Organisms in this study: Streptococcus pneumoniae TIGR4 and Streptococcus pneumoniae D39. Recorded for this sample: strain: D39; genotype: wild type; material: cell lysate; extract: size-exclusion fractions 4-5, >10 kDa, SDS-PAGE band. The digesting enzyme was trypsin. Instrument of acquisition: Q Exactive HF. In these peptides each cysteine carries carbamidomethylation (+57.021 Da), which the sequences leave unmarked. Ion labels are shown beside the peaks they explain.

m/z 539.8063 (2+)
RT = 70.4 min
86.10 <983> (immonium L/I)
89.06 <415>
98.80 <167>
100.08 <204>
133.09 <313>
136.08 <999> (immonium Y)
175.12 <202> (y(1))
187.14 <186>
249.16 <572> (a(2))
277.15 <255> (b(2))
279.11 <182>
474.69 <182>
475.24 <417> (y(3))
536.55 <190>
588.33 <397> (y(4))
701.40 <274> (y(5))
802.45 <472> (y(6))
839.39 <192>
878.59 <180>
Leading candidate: LYTLIWNR - very high
Modifications: none
Chemical formula: C52H79N13O12
Precursor error: +0.9 ppm
Cleavages seen: 5 of 7
Protein match: DNA topoisomerase 1 (topA, A0A0H2ZPV8)
Measured neutral mass: 1077.598 Da
Order taken from the database: L1-Y2, W6-N7